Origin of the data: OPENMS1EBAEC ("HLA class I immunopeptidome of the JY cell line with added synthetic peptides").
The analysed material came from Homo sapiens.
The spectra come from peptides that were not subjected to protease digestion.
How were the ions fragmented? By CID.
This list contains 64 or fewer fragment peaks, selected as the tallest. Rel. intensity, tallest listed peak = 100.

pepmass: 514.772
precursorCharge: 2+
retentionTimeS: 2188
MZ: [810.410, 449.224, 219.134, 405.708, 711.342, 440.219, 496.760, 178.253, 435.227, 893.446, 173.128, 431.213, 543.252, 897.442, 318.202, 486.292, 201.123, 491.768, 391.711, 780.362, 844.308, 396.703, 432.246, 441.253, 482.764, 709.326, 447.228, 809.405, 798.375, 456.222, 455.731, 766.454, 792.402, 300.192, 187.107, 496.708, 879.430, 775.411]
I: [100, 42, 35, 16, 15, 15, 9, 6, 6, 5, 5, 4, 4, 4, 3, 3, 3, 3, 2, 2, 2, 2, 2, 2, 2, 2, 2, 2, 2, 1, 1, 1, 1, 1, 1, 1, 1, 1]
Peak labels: 187.107 VS internal, 201.123 y2-H2O, 219.134 y2, 300.192 y3-H2O, 318.202 y3, 396.703 b8-H2O²⁺, 405.708 b8²⁺, 440.219 b9-H2O²⁺, 449.224 b9²⁺, 456.222 b4, 486.292 y5, 543.252 b5, 711.342 b7, 792.402 b8-H2O, 810.410 b8, 879.430 b9-H2O, 897.442 b9
Likeliest peptide: SPRDSPAVSL (prob. 99%)
Modified residues: none
Chemical formula: C43H73N13O16
Monoisotopic mass: 1027.5298 Da
Bond coverage: 5 of 9
From protein: Genetic suppressor element 1 (GSE1, Q14687)
Species: Homo sapiens